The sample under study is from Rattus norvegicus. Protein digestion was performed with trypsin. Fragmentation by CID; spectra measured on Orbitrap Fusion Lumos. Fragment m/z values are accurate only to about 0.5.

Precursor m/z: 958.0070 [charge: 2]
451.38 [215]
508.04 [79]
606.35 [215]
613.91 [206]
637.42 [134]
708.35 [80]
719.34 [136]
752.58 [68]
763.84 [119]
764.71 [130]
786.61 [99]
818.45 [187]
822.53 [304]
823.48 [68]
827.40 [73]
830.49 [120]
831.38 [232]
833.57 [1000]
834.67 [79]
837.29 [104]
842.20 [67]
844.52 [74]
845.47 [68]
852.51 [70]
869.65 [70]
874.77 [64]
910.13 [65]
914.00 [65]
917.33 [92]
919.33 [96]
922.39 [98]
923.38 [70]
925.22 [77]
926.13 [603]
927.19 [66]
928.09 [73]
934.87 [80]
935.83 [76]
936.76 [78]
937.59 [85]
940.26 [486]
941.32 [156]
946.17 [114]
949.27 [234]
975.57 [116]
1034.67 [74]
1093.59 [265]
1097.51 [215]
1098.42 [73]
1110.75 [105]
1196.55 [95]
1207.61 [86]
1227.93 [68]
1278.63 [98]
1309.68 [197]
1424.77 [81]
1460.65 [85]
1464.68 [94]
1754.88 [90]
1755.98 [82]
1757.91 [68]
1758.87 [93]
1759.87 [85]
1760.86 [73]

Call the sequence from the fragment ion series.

With m/z 958.0070 and charge 2+, the precursor has a neutral mass of 1913.999 Da.

y series (read from the C-terminus; start 19.018, water plus a proton):
y1 451.38: +432.36 = K(+304.21)
y2 637.42: +186.04 = W
y3 708.35: +70.93 = A
y4 822.53: +114.18 = N
y5 937.59: +115.06 = D
y6 1097.51: +159.92 = C(+57.02)
y7 1196.55: +99.04 = V
y8 1309.68: +113.13 = L/I
y9 1424.77: +115.09 = D
Gap from the last y ion to MH+: 490.24 = W with the terminal +304.21

From the N-terminus, the b series, with one proton (1.007) as its origin:
b2 606.35: +605.34 = a gap (could be D + W, after taking off the terminal +304.21, in either order)
b3 719.34: +112.99 = L/I
b4 818.45: +99.11 = V
b6 1093.59: +275.14 = a gap (could be C(+57.02) + D, or F + Q, or M(+15.99) + Q, in either order)
b7 1207.61: +114.02 = N
b8 1278.63: +71.02 = A
b9 1464.68: +186.05 = W
(MH+ - H2O) less the final b ion: 432.32 = K(+304.21)

Matched to [TMTpro]-WDLVC[Carbamidomethyl]DNAWK[TMTpro], 1913.995 Da calc. The masses do not tell L from I, so that choice is not read from the ladders.

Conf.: secure
Ions assigned: 451.38 is y1, 637.42 is y2, 708.35 is y3, 822.53 is y4, 937.59 is y5, 1097.51 is y6, 1196.55 is y7, 1309.68 is y8, 1424.77 is y9, 606.35 is b2, 719.34 is b3, 818.45 is b4, 1093.59 is b6, 1207.61 is b7, 1278.63 is b8, 1464.68 is b9, 949.27 is precursor-H2O²⁺, 823.48 is y4 iso1, 1098.42 is y6 iso1